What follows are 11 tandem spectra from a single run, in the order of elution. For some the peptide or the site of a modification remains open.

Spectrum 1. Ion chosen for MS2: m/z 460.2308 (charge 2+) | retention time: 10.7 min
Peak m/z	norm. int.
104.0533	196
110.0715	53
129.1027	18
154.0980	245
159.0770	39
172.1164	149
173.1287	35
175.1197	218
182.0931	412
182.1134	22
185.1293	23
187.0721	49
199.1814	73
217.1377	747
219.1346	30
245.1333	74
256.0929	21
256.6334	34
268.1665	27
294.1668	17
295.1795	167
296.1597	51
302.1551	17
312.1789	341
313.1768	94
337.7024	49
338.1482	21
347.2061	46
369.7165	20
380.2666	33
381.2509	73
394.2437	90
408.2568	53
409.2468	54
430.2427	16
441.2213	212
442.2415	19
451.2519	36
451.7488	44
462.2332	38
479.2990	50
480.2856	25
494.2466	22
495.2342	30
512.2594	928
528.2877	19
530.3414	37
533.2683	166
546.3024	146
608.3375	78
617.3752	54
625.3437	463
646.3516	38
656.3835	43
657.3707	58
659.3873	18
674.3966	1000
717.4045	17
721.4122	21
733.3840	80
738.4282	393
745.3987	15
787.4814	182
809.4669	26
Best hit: GESIADTAR
Conf.: strong
Identified fragments: y1+ (175.1197), y5+ (533.2683), y7+ (733.3840), b2+ (187.0721), y3+ (347.2061), a2+ (159.0770), y6+ (646.3516), y4+ (462.2332), b3-H2O+ (256.0929)
Likely co-fragmented peptide: MIGSNIRK, 2+, precursor 459.76. Ions: b2+ (245.1333), b3+ (302.1551), y4+ (530.3414), y5+ (617.3752), y6+ (674.3966), y7+ (787.4814)

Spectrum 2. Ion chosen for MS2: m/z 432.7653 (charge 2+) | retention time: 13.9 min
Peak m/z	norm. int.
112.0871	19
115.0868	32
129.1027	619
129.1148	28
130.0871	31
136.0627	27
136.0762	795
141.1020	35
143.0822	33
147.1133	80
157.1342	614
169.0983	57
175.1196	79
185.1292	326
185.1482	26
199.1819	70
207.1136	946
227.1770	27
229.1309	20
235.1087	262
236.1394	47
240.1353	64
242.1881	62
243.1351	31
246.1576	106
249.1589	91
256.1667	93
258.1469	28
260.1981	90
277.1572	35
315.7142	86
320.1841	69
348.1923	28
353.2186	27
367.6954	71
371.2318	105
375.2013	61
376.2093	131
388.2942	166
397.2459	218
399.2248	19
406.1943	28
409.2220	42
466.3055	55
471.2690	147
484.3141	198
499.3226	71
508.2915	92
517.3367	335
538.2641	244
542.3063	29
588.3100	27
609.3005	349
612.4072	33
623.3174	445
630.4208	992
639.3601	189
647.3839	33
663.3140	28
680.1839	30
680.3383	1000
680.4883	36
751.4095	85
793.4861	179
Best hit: AYLEKLK
Conf.: very strong
Identified fragments: y5+ (630.4208), a2+ (207.1136), Y immonium (136.0762), y1-H2O+ (129.1027), y4+ (517.3367), b2+ (235.1087), y6++ (397.2459), int. LEKL (484.3141), y6+ (793.4861), y3+ (388.2942), int. LEK (371.2318), int. YL-CO (249.1589), y2+ (260.1981), y5++ (315.7142), y1+ (147.1133), y4-H2O+ (499.3226), int. EK-H2O (240.1353), y2-H2O+ (242.1881), int. YL (277.1572), y5-H2O+ (612.4072), int. LE (243.1351), y1-NH3+ (130.0871), int. EK (258.1469), b3+ (348.1923), b5-NH3+ (588.3100), int. LEK-H2O (353.2186)

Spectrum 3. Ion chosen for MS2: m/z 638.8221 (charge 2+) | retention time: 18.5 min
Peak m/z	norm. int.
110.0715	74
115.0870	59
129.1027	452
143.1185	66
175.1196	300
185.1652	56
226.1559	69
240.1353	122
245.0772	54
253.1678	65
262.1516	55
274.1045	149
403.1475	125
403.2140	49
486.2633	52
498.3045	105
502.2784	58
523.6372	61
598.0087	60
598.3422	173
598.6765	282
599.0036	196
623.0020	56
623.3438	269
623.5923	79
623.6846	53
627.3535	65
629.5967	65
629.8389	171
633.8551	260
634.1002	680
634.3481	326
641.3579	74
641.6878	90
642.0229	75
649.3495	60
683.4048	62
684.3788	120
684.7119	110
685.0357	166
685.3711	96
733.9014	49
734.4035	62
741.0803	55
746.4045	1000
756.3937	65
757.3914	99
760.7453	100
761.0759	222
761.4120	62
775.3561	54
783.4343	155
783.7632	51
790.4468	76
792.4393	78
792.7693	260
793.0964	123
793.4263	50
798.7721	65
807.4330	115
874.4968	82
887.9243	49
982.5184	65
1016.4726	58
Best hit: TGDEKPFVMPR
Conf.: very strong
Identified fragments: y6+ (746.4045), y1+ (175.1196), b3+ (274.1045), b4+ (403.1475), y7+ (874.4968), y5+ (649.3495), y4+ (502.2784), y3+ (403.2140)

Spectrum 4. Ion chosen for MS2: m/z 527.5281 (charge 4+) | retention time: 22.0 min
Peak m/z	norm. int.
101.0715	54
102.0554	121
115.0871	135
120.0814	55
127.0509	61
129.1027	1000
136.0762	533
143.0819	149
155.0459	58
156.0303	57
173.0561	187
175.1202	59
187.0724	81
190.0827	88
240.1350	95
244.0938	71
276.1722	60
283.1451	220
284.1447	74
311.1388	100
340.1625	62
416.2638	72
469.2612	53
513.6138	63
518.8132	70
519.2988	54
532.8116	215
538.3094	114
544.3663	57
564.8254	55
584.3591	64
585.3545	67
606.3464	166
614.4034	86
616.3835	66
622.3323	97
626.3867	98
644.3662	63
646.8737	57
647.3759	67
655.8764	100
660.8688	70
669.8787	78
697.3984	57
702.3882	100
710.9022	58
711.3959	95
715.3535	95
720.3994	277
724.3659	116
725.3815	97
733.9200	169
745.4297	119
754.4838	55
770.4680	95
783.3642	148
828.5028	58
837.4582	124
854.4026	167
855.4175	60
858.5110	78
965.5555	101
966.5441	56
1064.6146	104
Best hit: YFKVGEIKVPGGQKEGEANG
Conf.: strong
Identified fragments: Y immonium (136.0762), a2+ (283.1451), b9++ (532.8116), y2-NH3+ (173.0561), b7+ (837.4582), E immonium (102.0554), b6+ (724.3659), b4+ (538.3094), b9+ (1064.6146), b8+ (965.5555), b2+ (311.1388), b13++ (702.3882), y2+ (190.0827), y3-NH3+ (244.0938), int. PGGQ (340.1625), F immonium (120.0814), Q immonium (101.0715)

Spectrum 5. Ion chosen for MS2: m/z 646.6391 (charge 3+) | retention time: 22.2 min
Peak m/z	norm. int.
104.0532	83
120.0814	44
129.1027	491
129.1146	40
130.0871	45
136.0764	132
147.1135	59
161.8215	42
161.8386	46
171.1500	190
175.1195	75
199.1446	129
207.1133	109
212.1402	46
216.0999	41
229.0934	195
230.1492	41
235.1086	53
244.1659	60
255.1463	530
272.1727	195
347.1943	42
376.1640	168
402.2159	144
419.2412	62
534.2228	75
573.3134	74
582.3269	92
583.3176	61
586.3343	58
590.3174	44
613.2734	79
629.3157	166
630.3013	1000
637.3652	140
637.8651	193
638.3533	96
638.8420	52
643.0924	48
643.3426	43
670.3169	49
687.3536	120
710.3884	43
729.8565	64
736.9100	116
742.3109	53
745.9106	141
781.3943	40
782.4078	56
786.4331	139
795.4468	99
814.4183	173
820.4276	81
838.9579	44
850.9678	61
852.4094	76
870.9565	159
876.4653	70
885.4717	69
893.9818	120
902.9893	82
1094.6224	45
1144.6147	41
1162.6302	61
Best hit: AYAAVEQIHFEGM[Oxidation]HYR
Conf.: weak
Identified fragments: b11++ (630.3013), Y immonium (136.0764), a2+ (207.1133), M immonium (104.0532), y14++ (852.4094), y1+ (175.1195), b2+ (235.1086), F immonium (120.0814), R immonium (129.1146)

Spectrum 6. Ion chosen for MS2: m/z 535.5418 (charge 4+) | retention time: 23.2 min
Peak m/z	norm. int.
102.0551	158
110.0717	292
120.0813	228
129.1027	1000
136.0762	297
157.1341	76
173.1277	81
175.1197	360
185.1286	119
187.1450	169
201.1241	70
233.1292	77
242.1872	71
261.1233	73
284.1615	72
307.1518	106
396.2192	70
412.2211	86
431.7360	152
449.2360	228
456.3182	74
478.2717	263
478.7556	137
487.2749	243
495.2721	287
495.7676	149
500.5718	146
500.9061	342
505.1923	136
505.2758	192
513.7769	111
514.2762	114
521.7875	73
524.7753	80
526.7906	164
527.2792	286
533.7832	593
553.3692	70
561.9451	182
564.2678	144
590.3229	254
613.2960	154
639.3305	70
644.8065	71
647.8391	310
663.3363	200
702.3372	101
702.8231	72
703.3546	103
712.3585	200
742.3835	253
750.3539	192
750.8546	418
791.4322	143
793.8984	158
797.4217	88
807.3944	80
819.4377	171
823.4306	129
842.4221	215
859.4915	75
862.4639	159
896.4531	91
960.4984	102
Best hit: LKTLPYEDLGFAKVDHHR
Conf.: very strong
Identified fragments: y9++ (533.7832), y1+ (175.1197), y11++ (647.8391), Y immonium (136.0762), H immonium (110.0717), y10++ (590.3229), F immonium (120.0813), y3+ (449.2360), y14++ (842.4221), y5+ (663.3363), y12++ (712.3585), y8++ (505.2758), y14+++ (561.9451), y7+ (862.4639), E immonium (102.0551), y13++ (793.8984), y7++ (431.7360), y4+ (564.2678), y6+ (791.4322), int. PYED (505.1923), y12-H2O++ (703.3546), b8+ (960.4984), y9-H2O++ (524.7753), int. PY-CO (233.1292), b4+ (456.3182), int. PY (261.1233), b2+ (242.1872), y6++ (396.2192), b5+ (553.3692), b11++ (639.3305)

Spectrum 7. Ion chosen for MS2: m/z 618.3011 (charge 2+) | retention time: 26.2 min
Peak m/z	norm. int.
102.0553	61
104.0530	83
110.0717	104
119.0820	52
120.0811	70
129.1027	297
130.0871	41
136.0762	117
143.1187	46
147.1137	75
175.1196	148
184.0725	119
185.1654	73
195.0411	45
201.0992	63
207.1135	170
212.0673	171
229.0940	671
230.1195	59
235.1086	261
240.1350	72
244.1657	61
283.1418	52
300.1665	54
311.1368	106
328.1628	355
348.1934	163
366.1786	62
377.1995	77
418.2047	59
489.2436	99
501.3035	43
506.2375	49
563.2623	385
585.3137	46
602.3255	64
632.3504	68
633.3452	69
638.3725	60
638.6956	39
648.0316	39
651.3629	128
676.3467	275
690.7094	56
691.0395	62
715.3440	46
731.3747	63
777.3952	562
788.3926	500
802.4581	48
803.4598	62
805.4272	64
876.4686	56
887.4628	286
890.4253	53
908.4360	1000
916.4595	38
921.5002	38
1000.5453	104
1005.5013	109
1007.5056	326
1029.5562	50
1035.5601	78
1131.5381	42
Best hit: NNVMTLGEAMR
Conf.: very strong
Identified fragments: y8+ (908.4360), b2+ (229.0940), y7+ (777.3952), y5+ (563.2623), b3+ (328.1628), y9+ (1007.5056), y6+ (676.3467), b2-NH3+ (212.0673), y1+ (175.1196), b3-NH3+ (311.1368), M immonium (104.0530), y3+ (377.1995), a2+ (201.0992), E immonium (102.0553), a3+ (300.1665), y8-H2O+ (890.4253), y4+ (506.2375)
Likely co-fragmented peptide: AYLVGEIAGGER, 2+, precursor 617.83. Ions: b2+ (235.1086), b3+ (348.1934), y4+ (418.2047), y5+ (489.2436), y6+ (602.3255), y7+ (731.3747), y8+ (788.3926), y9+ (887.4628), y10+ (1000.5453)

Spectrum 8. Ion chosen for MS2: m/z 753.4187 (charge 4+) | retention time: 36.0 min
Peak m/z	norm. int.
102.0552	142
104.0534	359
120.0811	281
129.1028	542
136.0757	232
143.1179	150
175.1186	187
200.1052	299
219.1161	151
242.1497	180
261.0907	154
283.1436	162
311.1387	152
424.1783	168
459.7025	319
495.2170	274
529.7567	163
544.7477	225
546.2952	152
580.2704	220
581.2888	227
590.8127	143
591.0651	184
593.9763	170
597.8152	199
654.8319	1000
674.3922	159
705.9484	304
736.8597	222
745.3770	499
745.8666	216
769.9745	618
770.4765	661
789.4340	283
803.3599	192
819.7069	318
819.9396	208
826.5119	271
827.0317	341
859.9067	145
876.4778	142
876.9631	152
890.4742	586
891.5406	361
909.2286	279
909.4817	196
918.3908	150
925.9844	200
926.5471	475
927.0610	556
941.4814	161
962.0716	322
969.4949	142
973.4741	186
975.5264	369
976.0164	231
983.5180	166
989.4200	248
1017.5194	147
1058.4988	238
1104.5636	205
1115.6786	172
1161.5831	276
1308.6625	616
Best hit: M[Oxidation]VTSPDEAAAVAAEIGAPVVIKSQVLSGKR
Conf.: strong
Identified fragments: y15++ isotope (770.4765), y15++ (769.9745), y18++ (926.5471), M immonium (104.0534), y19++ (962.0716), y13++ (705.9484), y16++ (826.5119), b10+ (989.4200), y1+ (175.1186), y10+ (1115.6786), a2+ (219.1161), b9+ (918.3908), E immonium (102.0552)

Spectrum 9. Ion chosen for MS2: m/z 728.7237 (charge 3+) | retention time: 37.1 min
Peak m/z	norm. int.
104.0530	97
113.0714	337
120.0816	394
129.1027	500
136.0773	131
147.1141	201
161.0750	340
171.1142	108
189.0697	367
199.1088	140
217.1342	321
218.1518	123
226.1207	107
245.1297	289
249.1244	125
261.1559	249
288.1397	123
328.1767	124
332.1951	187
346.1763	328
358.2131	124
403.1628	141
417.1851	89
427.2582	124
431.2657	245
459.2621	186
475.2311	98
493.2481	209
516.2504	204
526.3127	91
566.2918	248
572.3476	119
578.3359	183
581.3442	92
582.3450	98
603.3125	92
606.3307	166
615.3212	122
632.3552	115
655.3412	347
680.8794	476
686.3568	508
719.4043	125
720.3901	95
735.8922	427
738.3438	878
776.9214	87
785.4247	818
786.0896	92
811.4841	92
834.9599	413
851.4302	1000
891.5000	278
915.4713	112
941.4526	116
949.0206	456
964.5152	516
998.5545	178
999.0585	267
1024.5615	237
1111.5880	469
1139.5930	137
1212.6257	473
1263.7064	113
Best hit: GMVDLVVVGADRIAANGDVANK
Conf.: very strong
Identified fragments: y16++ (785.4247), y14++ (686.3568), y1-H2O+ (129.1027), y11-NH3+ (1111.5880), y19++ (949.0206), y15++ (735.8922), y17++ (834.9599), b2+ (189.0697), a2+ (161.0750), y18++ (891.5000), y20++ isotope (999.0585), y2+ (261.1559), y4+ (431.2657), b5+ (516.2504), y1+ (147.1141), y3+ (332.1951), y20++ (998.5545), b4+ (403.1628), int. VDLV (427.2582), b3+ (288.1397), b6+ (615.3212), int. VA (171.1142), M immonium (104.0530), y6+ (603.3125), y16-NH3++ (776.9214)

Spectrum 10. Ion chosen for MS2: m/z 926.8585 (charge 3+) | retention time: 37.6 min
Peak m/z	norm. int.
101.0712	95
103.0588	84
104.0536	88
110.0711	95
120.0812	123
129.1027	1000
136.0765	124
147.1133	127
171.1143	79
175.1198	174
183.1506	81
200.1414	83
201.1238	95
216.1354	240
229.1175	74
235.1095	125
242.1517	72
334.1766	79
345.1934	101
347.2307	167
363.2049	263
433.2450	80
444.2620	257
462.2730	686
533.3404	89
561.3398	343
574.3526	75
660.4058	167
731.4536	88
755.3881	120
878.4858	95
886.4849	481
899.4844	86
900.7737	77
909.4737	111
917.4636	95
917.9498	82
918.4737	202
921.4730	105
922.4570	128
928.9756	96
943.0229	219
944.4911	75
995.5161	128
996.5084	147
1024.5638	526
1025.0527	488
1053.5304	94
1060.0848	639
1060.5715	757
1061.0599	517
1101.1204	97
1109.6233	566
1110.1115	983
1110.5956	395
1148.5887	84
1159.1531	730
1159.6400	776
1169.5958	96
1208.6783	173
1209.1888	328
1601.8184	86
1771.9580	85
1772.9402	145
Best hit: FSKVVVAYLPNNFPRFPEVVQTVK
Conf.: strong
Identified fragments: y1-H2O+ (129.1027), y20++ (1159.1531), b4+ (462.2730), y18++ (1060.0848), y19++ (1109.6233), y17++ (1024.5638), y15++ (886.4849), b5+ (561.3398), y21++ isotope (1209.1888), b3+ (363.2049), b4-H2O+ (444.2620), int. SK (216.1354), y16++ (943.0229), y21++ (1208.6783), y3+ (347.2307), b6+ (660.4058), y1+ (147.1133), b2+ (235.1095), Y immonium (136.0765), F immonium (120.0812), b3-H2O+ (345.1934), int. TV (201.1238), Q immonium (101.0712), b7+ (731.4536), y15+ (1771.9580), int. VVAY (433.2450), int. VA (171.1143), int. VAY (334.1766), y5+ (574.3526), int. EV (229.1175)

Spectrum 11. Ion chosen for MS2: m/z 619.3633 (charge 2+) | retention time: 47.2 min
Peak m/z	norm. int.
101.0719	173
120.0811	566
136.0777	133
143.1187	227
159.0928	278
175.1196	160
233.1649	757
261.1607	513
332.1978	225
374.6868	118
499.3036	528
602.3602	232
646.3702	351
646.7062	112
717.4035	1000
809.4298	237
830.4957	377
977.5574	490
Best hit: FLFLAFPGVAR
Conf.: very strong
Identified fragments: y7+ (717.4035), a2+ (233.1649), F immonium (120.0811), y5+ (499.3036), b2+ (261.1607), y9+ (977.5574), y8+ (830.4957), y6+ (646.3702), int. FLA (332.1978), y1+ (175.1196)

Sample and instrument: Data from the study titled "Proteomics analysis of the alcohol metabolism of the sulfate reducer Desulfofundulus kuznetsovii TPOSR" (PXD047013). The sample originates from Desulfofundulus sp. TPOSR. Sample details: strain: TPOSR (DSM 110707); genome: GCF_011393055.1; material: cells; treatment: lactate (20 mM) as electron donor; time: mid-exponential phase. The digestion used trypsin. Run on Orbitrap Exploris 480, fragmented with HCD.